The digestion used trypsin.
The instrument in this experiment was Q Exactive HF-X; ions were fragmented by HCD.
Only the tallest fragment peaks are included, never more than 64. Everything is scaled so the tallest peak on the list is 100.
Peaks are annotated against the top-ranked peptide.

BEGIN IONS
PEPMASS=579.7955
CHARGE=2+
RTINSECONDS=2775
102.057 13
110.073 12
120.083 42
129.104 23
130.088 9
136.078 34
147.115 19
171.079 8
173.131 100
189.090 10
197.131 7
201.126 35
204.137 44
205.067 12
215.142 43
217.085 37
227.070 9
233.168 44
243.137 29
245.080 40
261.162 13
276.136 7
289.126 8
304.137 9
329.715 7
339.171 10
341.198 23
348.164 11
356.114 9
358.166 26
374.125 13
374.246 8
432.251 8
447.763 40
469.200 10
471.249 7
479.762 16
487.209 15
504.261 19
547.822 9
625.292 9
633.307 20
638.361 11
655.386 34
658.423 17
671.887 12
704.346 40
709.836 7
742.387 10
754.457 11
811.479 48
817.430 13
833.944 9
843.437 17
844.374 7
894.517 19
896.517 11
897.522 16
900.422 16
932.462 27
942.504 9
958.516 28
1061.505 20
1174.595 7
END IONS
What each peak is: 120.083 = imm. F | 217.085 = b2 | 136.078 = imm. Y | 129.104 = y1-H2O | 147.115 = y1 | 843.437 = y7 | 742.387 = y6 | 189.090 = a2 | 130.088 = y1-NH3 | 942.504 = y8 | 432.251 = y4
Proposed sequence: TDVTYFGIDK (near certain)
Calculated mass: 1157.5605 Da | Precursor mass error: +13.8 ppm | Cleavages seen: 5 of 9 | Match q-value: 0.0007 | Protein: Putative hemin transport system permease protein HrtB (BTBSAS_10223, A0A1D2KZ04) | Location: 105-114 | Neutral mass: 1157.576 Da | Stretches of unproven order: T1-D2, Y5-F6, G7-D9